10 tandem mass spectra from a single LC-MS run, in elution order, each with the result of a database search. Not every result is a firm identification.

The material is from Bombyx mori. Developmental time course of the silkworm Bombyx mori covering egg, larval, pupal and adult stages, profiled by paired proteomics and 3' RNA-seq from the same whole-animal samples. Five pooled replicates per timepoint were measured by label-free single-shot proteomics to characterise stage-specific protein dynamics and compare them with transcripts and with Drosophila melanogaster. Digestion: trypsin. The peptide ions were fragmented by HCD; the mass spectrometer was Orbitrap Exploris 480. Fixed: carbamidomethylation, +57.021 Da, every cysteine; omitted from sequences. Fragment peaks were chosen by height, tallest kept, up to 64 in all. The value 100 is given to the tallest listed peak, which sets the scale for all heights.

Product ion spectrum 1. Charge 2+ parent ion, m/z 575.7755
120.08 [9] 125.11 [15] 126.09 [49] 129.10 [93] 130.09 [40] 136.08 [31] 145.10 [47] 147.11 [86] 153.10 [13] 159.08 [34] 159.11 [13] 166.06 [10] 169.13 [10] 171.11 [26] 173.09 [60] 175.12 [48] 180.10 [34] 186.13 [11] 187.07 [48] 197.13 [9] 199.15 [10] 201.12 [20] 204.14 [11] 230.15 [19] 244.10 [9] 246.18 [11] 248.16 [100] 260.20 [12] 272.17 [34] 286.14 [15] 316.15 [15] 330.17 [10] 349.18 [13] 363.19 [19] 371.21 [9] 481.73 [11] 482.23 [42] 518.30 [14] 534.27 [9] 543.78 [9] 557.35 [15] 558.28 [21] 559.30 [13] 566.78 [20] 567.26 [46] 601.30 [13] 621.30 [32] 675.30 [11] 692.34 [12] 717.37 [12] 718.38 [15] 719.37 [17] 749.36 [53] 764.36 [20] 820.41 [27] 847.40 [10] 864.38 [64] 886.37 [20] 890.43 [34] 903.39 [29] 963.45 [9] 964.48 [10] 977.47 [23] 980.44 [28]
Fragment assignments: 129.10 -> y1-H2O; 147.11 -> y1; 567.26 -> precursor-NH3²⁺; 130.09 -> y1-NH3; 890.43 -> y8; 566.78 -> precursor-H2O²⁺; 246.18 -> y2; 197.13 -> b2-CH4SO
Proposed peptide: LM(+15.99)DNADQTVK
Confidence: fair
Other contenders: TALDGASNSTGR via the M+1 peak (speculative)

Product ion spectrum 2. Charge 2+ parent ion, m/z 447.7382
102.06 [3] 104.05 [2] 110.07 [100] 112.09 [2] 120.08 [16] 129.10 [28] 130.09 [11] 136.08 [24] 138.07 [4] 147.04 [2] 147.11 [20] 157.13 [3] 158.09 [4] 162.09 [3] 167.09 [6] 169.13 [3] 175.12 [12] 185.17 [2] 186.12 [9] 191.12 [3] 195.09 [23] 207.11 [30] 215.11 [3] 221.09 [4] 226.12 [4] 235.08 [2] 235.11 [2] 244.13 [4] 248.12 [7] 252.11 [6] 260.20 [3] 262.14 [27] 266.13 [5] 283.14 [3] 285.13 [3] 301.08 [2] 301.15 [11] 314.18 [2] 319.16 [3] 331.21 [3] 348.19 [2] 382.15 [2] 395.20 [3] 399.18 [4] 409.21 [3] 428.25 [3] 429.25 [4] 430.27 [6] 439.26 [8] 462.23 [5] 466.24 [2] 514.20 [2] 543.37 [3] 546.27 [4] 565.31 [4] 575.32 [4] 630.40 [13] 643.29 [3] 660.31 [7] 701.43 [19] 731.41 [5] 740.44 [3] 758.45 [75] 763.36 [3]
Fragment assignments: 129.10 -> y1-H2O; 136.08 -> Imm-Y; 147.11 -> y1; 130.09 -> y1-NH3; 731.41 -> y7; 462.23 -> y4; 575.32 -> y5; 221.09 -> b2; 244.13 -> y2-NH3; 348.19 -> y3
Proposed peptide: YGVINSNK
Confidence: good
Other contenders: -
Molecular formula: C39H63N11O13 | Backbone bonds with an ion: 6 of 7 | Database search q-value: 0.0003 | Residues the ladder does not order: S6-N7
Another precursor seems to contribute: HGASLVVGR/2 at m/z 448.26, with 175.12 -> y1; 195.09 -> b2; 266.13 -> b3; 331.21 -> y3; 466.24 -> b5; 543.37 -> y5; 565.31 -> b6; 630.40 -> y6; 701.43 -> y7; 758.45 -> y8

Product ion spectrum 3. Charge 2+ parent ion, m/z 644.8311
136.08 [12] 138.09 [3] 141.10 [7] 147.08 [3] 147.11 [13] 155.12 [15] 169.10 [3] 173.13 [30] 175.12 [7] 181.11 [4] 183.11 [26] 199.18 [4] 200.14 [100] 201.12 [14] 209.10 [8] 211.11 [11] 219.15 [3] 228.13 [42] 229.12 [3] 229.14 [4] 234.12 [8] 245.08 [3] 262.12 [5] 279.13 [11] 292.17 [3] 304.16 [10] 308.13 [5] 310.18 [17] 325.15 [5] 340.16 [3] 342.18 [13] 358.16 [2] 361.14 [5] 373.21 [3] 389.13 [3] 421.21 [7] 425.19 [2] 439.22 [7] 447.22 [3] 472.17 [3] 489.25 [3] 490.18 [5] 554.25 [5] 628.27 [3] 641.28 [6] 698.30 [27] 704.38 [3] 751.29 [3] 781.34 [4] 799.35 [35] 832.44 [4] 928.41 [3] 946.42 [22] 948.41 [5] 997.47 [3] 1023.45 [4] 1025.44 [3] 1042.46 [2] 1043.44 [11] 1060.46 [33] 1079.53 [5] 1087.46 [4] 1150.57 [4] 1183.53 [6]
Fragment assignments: 201.12 -> a2; 147.11 -> y1; 211.11 -> b2-H2O; 439.22 -> b4-H2O; 832.44 -> y7; 229.12 -> b2; 997.47 -> b9-NH3; 704.38 -> y6; 358.16 -> b3
Proposed peptide: EVEVQMNAIQK
Confidence: good
Other contenders: -
Molecular formula: C54H93N15O19S | Backbone bonds with an ion: 5 of 10 | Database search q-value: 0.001 | Residues the ladder does not order: E1-V2, M6-Q10
Another precursor seems to contribute: NLNFTGSDEYK/2 at m/z 644.29, with 228.13 -> b2; 310.18 -> y2; 342.18 -> b3; 489.25 -> b4; 554.25 -> y4; 641.28 -> y5; 698.30 -> y6; 799.35 -> y7; 946.42 -> y8; 1060.46 -> y9

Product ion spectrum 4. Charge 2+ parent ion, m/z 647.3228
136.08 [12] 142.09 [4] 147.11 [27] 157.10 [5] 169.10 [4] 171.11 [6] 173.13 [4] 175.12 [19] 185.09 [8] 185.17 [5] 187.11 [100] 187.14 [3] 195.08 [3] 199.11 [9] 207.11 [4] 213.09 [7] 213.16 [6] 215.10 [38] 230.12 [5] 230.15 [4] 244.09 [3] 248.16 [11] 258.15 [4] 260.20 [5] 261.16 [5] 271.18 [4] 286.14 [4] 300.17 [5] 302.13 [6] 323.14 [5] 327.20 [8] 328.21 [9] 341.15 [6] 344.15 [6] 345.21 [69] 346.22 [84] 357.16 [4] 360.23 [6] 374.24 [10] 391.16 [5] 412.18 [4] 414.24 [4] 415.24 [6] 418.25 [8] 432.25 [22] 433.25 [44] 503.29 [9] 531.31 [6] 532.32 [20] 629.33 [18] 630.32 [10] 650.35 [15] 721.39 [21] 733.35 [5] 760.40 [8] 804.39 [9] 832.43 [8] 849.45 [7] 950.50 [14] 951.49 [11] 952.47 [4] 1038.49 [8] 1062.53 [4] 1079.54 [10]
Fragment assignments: 187.11 -> a2; 215.10 -> b2; 147.11 -> y1; 721.39 -> y6; 650.35 -> y5; 950.50 -> y8; 1079.54 -> y9; 374.24 -> y3; 503.29 -> y4; 832.43 -> y7-NH3; 849.45 -> y7; 344.15 -> b3; 260.20 -> y2
Proposed peptide: DVETQAFENLK
Confidence: firm
Other contenders: -
Molecular formula: C56H88N14O21 | Backbone bonds with an ion: 9 of 10 | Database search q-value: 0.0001 | From protein: Lysosomal thiol reductase IP30 (692888, A0A8R2G8H0) | Residues the ladder does not order: D1-V2

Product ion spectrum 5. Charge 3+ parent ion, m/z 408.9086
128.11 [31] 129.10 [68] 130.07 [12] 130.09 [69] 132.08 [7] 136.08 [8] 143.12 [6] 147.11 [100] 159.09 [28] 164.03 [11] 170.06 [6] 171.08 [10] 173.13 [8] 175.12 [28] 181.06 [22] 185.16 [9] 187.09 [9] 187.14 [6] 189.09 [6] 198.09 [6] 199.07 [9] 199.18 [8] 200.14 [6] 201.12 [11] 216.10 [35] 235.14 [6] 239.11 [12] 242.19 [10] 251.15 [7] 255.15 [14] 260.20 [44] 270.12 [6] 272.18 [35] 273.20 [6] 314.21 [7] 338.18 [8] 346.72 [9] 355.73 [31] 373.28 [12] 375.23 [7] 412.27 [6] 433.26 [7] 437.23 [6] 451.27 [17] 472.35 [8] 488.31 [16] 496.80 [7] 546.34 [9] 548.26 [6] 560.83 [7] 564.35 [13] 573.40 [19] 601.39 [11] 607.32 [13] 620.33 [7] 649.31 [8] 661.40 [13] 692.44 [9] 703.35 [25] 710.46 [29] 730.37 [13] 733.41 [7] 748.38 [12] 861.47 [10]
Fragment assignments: 147.11 -> y1; 130.09 -> y1-NH3; 129.10 -> y1-H2O; 260.20 -> y2; 216.10 -> b2; 355.73 -> y6²⁺; 710.46 -> y6; 159.09 -> Imm-W; 573.40 -> y5; 451.27 -> int IHTV; 239.11 -> int HT; 373.28 -> y3; 201.12 -> int TV; 242.19 -> y2-H2O; 692.44 -> y6-H2O; 346.72 -> y6-H2O²⁺; 199.07 -> b2-NH3; 173.13 -> int TV-CO; 472.35 -> y4; 338.18 -> int HTV; 251.15 -> int IH; 314.21 -> int TVL; 560.83 -> y9-NH3²⁺; 496.80 -> y8-NH3²⁺; 187.14 -> y3²⁺; 412.27 -> y7²⁺; 198.09 -> b2-H2O; 437.23 -> int WIH
Proposed peptide: SQWIHTVLLK
Confidence: firm
Other contenders: -
Molecular formula: C58H93N15O14 | Backbone bonds with an ion: 8 of 9 | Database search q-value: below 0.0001 | From protein: Purple acid phosphatase (A0A8R2AIB5) | Residues the ladder does not order: S1-Q2

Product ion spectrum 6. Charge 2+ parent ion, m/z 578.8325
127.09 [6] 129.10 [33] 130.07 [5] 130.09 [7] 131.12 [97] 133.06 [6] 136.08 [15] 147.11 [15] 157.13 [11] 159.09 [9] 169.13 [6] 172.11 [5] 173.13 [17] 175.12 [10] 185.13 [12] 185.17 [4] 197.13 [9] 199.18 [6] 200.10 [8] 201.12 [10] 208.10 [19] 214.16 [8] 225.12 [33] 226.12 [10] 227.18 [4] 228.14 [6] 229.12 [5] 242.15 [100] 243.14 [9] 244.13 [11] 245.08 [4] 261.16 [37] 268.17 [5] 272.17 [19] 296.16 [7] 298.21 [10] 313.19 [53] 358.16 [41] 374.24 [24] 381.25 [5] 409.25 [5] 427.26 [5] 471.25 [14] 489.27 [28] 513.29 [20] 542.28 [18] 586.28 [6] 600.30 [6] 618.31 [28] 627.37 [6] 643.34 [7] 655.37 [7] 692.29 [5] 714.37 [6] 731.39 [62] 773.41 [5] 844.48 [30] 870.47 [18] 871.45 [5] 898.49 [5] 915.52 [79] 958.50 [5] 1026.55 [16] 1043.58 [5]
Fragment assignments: 242.15 -> b2; 915.52 -> y8; 731.39 -> y6; 313.19 -> b3; 358.16 -> int LED; 261.16 -> y2; 129.10 -> y1-H2O; 225.12 -> b2-NH3; 844.48 -> y7; 489.27 -> y4; 618.31 -> y5; 374.24 -> y3; 513.29 -> y9-H2O²⁺; 1026.55 -> y9-NH3; 147.11 -> y1; 471.25 -> int ILED; 185.13 -> int AI; 157.13 -> int AI-CO; 244.13 -> y2-NH3; 298.21 -> int AIL; 201.12 -> int DL-CO; 243.14 -> int LE; 200.10 -> int QA; 214.16 -> a2; 130.09 -> y1-NH3; 296.16 -> b3-NH3; 600.30 -> y5-H2O; 714.37 -> y6-NH3; 228.14 -> int LN; 199.18 -> int IL-CO; 172.11 -> int QA-CO; 229.12 -> int DL; 409.25 -> b4-NH3; 898.49 -> y8-NH3; 427.26 -> int AILE; 1043.58 -> y9; 245.08 -> int ED; 227.18 -> int IL
Proposed peptide: LQAILEDLNK
Confidence: firm
Other contenders: -
Molecular formula: C51H89N13O17 | Backbone bonds with an ion: 9 of 9 | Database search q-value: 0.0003 | Residues the ladder does not order: none

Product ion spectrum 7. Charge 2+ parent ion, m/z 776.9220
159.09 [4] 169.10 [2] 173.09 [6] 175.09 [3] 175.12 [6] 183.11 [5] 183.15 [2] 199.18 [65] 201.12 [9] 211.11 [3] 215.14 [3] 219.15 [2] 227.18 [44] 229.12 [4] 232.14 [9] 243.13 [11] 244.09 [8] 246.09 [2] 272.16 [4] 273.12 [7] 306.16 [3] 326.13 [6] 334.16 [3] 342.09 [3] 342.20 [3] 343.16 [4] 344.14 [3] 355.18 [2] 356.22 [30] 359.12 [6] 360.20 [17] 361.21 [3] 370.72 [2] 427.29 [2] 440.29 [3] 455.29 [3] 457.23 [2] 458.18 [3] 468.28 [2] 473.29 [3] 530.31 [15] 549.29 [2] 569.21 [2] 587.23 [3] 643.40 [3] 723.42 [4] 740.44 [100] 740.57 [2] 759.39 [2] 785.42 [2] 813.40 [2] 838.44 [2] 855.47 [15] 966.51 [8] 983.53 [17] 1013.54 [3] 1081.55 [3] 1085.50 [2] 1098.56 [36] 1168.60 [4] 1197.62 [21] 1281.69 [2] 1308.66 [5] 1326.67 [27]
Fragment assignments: 740.44 -> y7; 199.18 -> a2; 227.18 -> b2; 1098.56 -> y10; 356.22 -> b3; 1326.67 -> y12; 1197.62 -> y11; 983.53 -> y9; 360.20 -> y3; 855.47 -> y8; 530.31 -> y5; 243.13 -> int IE; 232.14 -> y2; 201.12 -> int EV-CO; 966.51 -> y9-NH3; 244.09 -> int DQ; 175.12 -> y1; 326.13 -> int EVD-H2O; 359.12 -> int DQD; 1308.66 -> y12-H2O; 229.12 -> int EV; 723.42 -> y7-NH3; 343.16 -> int VDQ; 342.20 -> int IEV; 473.29 -> y4; 211.11 -> int EV-H2O; 215.14 -> int IE-CO; 344.14 -> int EVD; 455.29 -> b4; 370.72 -> y7²⁺; 457.23 -> int IEVD; 838.44 -> y8-NH3; 427.29 -> a4; 813.40 -> b7
Proposed peptide: IIEVDQDPLGIQGR
Confidence: firm
Other contenders: -
Molecular formula: C67H113N19O23 | Backbone bonds with an ion: 11 of 13 | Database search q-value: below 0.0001 | Residues the ladder does not order: P8-L9

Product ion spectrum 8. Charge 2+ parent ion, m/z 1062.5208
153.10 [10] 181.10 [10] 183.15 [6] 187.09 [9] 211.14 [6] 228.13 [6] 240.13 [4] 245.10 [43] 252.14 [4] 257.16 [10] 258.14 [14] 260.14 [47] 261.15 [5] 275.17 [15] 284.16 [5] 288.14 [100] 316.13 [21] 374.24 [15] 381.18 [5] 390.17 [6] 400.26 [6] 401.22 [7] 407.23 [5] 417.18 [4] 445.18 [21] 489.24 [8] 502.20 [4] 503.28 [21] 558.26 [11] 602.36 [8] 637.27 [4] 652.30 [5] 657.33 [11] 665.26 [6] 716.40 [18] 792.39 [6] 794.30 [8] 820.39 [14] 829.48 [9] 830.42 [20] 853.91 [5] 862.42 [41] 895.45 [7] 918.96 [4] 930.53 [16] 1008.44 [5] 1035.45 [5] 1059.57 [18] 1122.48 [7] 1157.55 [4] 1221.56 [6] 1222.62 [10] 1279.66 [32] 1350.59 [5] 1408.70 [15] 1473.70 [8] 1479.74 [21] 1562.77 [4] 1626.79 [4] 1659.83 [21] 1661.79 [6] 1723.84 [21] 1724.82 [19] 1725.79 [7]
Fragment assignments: 288.14 -> b2; 260.14 -> a2; 245.10 -> int PM(+15.99); 862.42 -> y15²⁺; 1279.66 -> y11; 445.18 -> int PM(+15.99)AE; 503.28 -> y4; 1479.74 -> y13; 316.13 -> int PM(+15.99)A; 1723.84 -> y15; 1659.83 -> y15-CH4SO; 830.42 -> y15-CH4SO²⁺; 716.40 -> y6; 1059.57 -> y9; 930.53 -> y8; 374.24 -> y3; 275.17 -> y2; 1408.70 -> y12; 258.14 -> y2-NH3; 257.16 -> y2-H2O; 829.48 -> y7; 602.36 -> y5; 401.22 -> b3; 228.13 -> int LN; 665.26 -> int PM(+15.99)AEGY; 183.15 -> int LP-CO; 211.14 -> int LP; 853.91 -> y15-NH3²⁺; 502.20 -> int PM(+15.99)AEG; 918.96 -> y16²⁺; 1626.79 -> y14
Proposed peptide: TWLPM(+15.99)AEGYETLNVEVQK
Confidence: firm
Other contenders: -
Molecular formula: C95H146N22O31S | Backbone bonds with an ion: 14 of 17 | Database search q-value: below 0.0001 | From protein: alpha-glucosidase (BmMal1, H9J0L9) | Residues the ladder does not order: T1-W2, G8-Y9, Q17-K18

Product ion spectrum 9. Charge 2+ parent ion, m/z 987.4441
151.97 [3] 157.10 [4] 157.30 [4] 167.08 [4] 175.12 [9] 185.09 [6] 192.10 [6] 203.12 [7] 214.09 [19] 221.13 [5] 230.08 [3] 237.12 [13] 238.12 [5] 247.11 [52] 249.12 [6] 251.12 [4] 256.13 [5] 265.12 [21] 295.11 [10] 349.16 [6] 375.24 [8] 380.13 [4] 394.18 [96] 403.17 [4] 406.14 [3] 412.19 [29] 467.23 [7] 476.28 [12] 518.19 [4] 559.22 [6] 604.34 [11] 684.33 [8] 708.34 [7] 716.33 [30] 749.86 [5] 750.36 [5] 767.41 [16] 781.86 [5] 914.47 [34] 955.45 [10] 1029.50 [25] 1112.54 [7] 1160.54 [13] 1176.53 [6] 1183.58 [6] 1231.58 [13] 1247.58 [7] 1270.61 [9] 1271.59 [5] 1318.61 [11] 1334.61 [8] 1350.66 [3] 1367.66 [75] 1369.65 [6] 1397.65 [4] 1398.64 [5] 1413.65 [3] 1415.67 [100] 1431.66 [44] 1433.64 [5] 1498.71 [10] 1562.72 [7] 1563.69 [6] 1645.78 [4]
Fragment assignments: 1415.67 -> y12; 394.18 -> b3-H2O; 247.11 -> b2-H2O; 914.47 -> y7; 412.19 -> b3; 1029.50 -> y8; 265.12 -> b2; 767.41 -> y6; 1160.54 -> y9; 237.12 -> a2; 1231.58 -> y10; 476.28 -> y4; 604.34 -> y5; 1318.61 -> y11; 955.45 -> precursor-CH4SO²⁺; 295.11 -> int FM(+15.99); 1498.71 -> y13-CH4SO; 175.12 -> y1; 375.24 -> y3; 708.34 -> y12²⁺; 559.22 -> b4; 249.12 -> int TF; 185.09 -> int PS; 256.13 -> int PSA; 1398.64 -> y12-NH3; 781.86 -> y13²⁺; 750.36 -> y13-CH4SO²⁺ 13C; 221.13 -> int TF-CO; 238.12 -> int PSA-H2O; 749.86 -> y13-CH4SO²⁺; 1645.78 -> y14-CH4SO; 157.10 -> int PS-CO; 1397.65 -> y12-H2O; 403.17 -> int M(+15.99)PSA; 167.08 -> int PS-H2O
Proposed peptide: YTFM(+15.99)PSAMDFYQTSLR
Confidence: firm
Other contenders: -
Molecular formula: C89H128N20O27S2 | Backbone bonds with an ion: 13 of 15 | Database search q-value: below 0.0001 | Residues the ladder does not order: Y1-T2, S14-L15

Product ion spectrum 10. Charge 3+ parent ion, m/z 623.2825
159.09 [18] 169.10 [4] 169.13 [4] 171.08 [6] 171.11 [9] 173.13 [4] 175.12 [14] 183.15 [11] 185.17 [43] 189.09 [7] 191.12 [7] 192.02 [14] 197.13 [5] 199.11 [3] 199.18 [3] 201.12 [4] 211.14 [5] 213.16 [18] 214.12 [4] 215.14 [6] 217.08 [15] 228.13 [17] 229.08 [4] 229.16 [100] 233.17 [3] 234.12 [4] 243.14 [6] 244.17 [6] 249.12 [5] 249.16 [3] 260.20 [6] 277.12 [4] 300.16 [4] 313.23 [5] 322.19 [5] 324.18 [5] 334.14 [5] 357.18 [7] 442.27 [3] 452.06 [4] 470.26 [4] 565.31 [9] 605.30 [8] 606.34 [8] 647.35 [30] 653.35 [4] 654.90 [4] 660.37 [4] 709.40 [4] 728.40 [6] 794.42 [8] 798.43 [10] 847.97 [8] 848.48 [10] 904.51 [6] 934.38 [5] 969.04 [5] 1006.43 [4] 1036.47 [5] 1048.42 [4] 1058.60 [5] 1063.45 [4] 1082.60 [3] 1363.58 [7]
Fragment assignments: 229.16 -> y2; 159.09 -> Imm-W; 217.08 -> b2; 189.09 -> a2; 1363.58 -> b11; 211.14 -> y2-H2O; 1006.43 -> b8; 1063.45 -> b9
Proposed peptide: TDVNFEHYGWNFEPL
Confidence: good
Other contenders: -
Molecular formula: C88H114N20O26 | Backbone bonds with an ion: 5 of 14 | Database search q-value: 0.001 | From protein: 30K protein 24 (101735775, H9B457) | Residues the ladder does not order: T1-D2, V3-Y8, W10-N11, F12-E13, P14-L15